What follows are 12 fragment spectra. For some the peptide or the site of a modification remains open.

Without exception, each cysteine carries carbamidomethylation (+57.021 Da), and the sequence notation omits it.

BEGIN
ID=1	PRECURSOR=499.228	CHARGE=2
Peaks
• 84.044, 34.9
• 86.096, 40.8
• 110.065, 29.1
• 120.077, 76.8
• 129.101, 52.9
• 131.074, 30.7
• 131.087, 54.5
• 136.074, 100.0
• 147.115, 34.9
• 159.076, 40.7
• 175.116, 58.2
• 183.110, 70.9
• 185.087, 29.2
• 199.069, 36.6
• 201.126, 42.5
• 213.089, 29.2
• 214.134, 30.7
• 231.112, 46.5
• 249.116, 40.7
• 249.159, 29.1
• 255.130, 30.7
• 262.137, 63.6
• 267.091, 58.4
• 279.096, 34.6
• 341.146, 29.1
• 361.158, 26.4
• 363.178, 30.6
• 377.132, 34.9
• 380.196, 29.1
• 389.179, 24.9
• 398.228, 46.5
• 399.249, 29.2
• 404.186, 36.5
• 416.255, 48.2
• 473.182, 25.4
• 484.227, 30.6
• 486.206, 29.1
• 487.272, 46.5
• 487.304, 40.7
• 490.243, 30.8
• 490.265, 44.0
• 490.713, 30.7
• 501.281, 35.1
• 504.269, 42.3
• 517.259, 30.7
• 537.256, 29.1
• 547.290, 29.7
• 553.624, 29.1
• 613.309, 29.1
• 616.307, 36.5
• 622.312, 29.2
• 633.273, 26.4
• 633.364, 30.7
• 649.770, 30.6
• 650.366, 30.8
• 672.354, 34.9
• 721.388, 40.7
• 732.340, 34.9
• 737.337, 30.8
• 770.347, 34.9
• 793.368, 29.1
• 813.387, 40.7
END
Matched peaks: none made
Interpretation: no confident match

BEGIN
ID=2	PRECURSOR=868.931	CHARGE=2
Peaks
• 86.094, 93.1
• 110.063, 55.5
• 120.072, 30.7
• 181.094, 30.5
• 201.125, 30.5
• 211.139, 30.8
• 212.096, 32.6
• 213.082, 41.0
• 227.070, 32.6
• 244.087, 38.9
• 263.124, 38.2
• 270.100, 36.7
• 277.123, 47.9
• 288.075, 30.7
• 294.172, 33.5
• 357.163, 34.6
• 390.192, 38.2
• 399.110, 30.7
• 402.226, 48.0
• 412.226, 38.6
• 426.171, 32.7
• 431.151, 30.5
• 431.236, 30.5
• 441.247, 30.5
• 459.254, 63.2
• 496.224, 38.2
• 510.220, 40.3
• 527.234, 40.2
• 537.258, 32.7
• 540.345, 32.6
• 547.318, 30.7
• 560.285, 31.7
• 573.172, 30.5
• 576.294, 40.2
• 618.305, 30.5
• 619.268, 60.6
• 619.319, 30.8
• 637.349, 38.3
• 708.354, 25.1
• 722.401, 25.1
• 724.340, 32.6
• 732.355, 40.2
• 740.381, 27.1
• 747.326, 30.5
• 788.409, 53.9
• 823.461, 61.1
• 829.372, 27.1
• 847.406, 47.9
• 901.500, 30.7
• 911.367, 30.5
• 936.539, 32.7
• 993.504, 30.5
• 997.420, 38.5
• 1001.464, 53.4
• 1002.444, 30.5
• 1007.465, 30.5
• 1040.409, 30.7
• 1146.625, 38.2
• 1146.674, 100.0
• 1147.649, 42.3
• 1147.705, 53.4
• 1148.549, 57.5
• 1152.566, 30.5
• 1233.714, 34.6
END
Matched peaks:
m/z 722.401: y6
m/z 823.461: y7 +T
m/z 936.539: y8 +L
m/z 1146.674: y10 +PI
m/z 1233.714: y11 +S
m/z 399.110: b4-H2O
m/z 573.172: b6-H2O
m/z 86.094: immonium L/I
Interpretation: DGDESSPILTSFELVK 85%
Chemical formula: C76H121N17O29; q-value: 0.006

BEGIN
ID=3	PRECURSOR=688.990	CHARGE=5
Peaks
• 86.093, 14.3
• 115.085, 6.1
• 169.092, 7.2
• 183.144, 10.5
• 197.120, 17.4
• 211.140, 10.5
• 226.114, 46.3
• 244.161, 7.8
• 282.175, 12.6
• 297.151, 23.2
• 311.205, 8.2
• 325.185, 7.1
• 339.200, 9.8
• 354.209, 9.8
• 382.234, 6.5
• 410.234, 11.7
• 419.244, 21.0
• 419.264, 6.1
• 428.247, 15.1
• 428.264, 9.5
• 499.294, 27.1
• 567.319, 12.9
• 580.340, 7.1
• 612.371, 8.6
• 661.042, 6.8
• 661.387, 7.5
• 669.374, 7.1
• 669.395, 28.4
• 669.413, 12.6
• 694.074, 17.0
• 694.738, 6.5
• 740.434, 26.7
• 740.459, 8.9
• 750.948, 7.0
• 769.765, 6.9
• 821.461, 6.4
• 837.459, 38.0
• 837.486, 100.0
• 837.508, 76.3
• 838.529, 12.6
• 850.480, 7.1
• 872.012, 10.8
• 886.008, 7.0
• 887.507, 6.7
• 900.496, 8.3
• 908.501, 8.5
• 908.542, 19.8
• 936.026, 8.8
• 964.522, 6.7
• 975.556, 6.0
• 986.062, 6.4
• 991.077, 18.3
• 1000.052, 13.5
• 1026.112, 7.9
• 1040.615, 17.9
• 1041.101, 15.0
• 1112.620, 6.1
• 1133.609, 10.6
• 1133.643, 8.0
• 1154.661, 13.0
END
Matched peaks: none made
Interpretation: unknown

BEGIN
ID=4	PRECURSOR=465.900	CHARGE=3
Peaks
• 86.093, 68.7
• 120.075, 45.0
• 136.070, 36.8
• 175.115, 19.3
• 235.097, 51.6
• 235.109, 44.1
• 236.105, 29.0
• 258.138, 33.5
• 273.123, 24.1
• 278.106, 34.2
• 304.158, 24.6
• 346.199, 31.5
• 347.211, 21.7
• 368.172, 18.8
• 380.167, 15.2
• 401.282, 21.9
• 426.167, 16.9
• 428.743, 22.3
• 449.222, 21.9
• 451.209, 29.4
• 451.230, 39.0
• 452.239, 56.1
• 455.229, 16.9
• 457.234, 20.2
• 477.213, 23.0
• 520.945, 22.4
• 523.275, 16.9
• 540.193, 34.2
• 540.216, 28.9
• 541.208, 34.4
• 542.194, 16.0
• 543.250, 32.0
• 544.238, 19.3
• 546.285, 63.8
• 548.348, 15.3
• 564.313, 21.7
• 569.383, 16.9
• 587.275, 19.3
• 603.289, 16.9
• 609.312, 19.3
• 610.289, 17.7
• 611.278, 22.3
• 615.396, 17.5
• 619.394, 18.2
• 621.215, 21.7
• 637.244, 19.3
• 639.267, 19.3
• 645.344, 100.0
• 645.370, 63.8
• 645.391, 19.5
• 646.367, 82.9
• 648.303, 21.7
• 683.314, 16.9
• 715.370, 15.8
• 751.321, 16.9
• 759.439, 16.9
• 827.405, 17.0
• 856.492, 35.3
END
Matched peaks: none made
Interpretation: unknown

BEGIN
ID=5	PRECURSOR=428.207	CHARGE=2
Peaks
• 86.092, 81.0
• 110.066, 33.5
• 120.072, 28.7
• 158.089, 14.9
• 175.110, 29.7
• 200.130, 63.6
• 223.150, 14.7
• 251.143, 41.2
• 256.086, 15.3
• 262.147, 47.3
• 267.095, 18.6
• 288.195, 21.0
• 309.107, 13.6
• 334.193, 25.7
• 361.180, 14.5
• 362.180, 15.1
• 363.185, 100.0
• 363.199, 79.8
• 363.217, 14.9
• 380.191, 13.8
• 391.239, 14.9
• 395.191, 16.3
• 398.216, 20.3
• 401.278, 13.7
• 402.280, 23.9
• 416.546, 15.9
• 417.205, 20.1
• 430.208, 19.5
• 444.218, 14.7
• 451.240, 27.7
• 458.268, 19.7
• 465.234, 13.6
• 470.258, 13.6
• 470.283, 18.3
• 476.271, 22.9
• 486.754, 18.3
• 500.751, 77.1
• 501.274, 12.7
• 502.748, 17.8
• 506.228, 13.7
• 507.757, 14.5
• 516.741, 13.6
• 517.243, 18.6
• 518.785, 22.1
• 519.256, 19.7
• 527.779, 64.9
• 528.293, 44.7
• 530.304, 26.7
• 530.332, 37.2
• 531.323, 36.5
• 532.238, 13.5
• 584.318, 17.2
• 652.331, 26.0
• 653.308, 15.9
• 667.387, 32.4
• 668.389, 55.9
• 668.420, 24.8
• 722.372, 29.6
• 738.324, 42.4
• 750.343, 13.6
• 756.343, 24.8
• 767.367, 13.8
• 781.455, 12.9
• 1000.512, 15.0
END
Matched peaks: none made
Interpretation: no reliable match

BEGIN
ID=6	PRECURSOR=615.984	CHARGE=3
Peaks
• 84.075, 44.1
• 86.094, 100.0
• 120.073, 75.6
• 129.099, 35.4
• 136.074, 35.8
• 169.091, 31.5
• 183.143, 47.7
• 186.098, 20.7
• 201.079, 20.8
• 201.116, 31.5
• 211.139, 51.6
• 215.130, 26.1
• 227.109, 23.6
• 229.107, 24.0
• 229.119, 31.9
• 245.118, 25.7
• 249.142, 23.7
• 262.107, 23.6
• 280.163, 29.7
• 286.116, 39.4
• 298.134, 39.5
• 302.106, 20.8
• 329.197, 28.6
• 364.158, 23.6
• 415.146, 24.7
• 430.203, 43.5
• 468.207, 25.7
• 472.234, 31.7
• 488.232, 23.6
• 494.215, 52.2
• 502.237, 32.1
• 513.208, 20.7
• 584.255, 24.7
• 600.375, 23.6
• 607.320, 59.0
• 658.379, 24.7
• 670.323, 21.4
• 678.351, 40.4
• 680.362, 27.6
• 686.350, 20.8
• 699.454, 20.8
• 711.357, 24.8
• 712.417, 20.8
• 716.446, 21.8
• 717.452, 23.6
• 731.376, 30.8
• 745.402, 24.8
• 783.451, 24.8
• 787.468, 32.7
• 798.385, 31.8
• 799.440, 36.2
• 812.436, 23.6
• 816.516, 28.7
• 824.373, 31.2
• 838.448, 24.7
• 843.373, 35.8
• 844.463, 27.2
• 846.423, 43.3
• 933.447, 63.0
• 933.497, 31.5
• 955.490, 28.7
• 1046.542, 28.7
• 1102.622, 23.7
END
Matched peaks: none made
Interpretation: no peptide assigned

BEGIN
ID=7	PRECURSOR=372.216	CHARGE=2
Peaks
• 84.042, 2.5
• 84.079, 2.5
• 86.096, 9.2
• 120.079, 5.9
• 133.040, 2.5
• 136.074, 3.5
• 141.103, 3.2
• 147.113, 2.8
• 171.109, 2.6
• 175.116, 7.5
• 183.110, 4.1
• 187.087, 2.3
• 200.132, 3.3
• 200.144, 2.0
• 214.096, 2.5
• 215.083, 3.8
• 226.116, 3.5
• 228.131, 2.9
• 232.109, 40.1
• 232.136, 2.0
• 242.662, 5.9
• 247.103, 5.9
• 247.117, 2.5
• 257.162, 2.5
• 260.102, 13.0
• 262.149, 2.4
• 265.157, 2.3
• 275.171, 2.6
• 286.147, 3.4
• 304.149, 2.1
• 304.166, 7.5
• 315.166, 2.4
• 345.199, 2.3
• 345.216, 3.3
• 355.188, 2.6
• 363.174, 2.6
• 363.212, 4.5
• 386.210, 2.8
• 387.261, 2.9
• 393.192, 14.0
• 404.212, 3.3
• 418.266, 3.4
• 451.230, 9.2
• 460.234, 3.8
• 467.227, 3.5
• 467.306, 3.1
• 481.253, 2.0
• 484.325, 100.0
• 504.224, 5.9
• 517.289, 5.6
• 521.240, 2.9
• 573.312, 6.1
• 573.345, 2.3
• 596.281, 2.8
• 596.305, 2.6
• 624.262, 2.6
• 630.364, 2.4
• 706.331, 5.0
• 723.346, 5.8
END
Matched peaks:
m/z 175.116: y1 +R
m/z 232.136: y2 +G
m/z 363.174: y3 +M
m/z 573.312: y5 +LP
m/z 171.109: b2 +GL
m/z 86.096: immonium L/I
Interpretation: GLLPMGR 80%

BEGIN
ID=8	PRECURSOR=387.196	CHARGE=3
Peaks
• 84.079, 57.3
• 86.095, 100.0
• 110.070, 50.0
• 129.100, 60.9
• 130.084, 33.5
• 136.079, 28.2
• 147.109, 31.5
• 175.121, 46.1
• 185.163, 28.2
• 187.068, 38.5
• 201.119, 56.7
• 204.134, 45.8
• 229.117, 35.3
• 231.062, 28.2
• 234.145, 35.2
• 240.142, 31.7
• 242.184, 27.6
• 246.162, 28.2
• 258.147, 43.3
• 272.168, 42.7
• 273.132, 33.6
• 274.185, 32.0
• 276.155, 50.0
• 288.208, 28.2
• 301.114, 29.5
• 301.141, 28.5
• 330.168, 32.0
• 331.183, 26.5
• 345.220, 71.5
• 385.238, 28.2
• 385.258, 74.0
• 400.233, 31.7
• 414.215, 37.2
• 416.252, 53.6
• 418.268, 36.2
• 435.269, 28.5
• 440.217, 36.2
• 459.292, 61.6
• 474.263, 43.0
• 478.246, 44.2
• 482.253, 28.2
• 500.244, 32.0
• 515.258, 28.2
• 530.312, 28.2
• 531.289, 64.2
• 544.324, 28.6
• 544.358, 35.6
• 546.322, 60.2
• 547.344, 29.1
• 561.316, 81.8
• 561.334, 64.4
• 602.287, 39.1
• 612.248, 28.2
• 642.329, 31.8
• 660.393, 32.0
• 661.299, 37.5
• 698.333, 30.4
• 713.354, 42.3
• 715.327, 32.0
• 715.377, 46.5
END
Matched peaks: none made
Interpretation: unassigned

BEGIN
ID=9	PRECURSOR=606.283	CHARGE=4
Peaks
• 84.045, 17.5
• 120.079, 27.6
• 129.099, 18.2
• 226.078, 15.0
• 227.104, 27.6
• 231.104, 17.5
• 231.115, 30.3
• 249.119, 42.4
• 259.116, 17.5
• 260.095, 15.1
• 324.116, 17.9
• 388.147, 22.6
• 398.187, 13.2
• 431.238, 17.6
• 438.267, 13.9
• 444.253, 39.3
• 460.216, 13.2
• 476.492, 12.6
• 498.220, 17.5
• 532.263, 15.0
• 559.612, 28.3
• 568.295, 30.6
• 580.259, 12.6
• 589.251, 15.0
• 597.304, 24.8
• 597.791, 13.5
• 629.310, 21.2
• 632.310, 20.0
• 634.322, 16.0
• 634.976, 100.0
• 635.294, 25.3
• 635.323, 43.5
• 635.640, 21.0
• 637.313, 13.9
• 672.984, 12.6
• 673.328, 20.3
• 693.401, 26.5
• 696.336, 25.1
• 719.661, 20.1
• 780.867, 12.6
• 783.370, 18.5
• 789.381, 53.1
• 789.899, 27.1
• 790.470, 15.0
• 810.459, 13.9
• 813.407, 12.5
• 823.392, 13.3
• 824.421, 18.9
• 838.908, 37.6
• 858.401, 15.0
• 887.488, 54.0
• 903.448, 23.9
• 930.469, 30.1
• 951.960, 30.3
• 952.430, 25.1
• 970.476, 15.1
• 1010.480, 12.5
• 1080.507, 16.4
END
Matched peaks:
m/z 431.238: y3 +QQR
m/z 568.295: y4 +H
m/z 824.421: y6 +QQ
m/z 789.381: y12++
m/z 838.908: y13++ +V
m/z 559.612: y13+++
m/z 903.448: y14++ +E
m/z 951.960: y15++ +P
m/z 634.976: y15+++
m/z 672.984: y16+++ +N
m/z 532.263: y8-NH3++
m/z 780.867: y12-NH3++
m/z 388.147: b3-H2O
m/z 1080.507: b9-H2O
m/z 249.119: a2
m/z 84.045: immonium E-H2O
m/z 120.079: immonium F
Interpretation: EFENPEVPREDQQQQHQQR 90%
Chemical formula: C100H152N34O37; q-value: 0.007

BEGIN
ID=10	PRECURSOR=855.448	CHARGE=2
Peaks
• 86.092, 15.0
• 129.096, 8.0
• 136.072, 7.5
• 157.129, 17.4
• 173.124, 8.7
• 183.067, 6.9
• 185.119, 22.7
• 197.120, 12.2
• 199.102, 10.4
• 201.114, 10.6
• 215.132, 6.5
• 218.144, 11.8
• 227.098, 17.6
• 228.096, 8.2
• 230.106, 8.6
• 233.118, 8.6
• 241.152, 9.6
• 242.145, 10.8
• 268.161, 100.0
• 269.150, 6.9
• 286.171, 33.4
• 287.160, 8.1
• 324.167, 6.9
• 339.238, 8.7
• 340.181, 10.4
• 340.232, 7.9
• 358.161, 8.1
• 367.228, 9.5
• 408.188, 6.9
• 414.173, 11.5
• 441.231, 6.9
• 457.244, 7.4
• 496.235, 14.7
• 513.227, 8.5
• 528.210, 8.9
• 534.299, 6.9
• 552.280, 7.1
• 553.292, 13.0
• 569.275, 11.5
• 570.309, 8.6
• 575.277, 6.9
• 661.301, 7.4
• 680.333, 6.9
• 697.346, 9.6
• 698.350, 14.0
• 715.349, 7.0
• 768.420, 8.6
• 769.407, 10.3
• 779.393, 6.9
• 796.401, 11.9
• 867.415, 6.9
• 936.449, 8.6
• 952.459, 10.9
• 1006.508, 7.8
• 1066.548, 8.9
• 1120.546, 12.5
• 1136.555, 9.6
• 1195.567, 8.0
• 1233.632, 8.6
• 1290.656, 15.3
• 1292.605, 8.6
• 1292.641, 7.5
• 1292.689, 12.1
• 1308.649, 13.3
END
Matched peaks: none made
Interpretation: no reliable match

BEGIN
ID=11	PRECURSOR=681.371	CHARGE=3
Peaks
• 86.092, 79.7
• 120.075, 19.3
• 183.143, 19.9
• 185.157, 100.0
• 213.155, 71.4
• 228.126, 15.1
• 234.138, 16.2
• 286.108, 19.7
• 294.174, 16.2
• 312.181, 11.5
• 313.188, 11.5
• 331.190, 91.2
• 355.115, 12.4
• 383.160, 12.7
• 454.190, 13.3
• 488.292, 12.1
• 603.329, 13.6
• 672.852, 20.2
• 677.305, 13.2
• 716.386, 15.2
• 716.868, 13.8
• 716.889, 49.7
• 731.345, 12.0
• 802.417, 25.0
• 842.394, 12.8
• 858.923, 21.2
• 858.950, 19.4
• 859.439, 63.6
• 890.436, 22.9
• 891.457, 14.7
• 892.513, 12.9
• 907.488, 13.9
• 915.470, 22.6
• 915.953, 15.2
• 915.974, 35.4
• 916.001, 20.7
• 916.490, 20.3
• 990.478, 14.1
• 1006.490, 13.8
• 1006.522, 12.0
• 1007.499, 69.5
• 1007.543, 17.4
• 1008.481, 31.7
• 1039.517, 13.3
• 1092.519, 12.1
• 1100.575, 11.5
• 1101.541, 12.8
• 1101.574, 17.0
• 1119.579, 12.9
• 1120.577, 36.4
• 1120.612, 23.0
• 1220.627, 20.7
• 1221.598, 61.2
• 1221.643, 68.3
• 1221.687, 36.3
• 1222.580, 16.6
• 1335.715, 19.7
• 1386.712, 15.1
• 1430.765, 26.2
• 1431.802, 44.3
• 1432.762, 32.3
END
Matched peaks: none made
Interpretation: unknown

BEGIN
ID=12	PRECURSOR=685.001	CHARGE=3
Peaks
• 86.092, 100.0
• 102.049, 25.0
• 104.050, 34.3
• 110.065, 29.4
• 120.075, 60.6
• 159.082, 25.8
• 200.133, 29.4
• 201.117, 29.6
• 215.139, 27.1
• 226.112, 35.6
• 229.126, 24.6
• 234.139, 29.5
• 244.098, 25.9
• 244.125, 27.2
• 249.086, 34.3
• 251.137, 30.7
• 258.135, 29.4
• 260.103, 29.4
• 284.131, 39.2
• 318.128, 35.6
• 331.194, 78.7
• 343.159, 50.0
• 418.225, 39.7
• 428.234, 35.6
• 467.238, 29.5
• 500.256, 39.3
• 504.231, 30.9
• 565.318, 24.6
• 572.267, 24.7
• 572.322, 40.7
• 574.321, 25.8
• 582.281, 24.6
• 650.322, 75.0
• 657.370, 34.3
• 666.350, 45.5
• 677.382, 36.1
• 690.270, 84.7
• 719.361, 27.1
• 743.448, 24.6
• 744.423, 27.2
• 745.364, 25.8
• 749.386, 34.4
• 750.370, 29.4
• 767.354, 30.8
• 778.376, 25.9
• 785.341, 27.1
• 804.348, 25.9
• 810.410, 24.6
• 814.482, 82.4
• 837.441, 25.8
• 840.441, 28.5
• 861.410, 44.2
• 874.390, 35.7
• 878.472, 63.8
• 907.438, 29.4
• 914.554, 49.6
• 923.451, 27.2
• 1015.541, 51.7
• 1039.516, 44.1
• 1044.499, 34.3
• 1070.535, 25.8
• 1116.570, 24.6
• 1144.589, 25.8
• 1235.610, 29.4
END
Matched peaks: none made
Interpretation: none found

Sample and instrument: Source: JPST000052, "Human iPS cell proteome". This sample is of Homo sapiens origin. Proteome profiling of a human induced pluripotent stem cell line by one-shot nano LC-MS/MS using meter-scale monolithic silica capillary columns. The study assesses the depth and speed of single-run proteome analysis rather than comparing biological conditions. The peptides result from digestion with trypsin. Which instrument? TripleTOF 5600.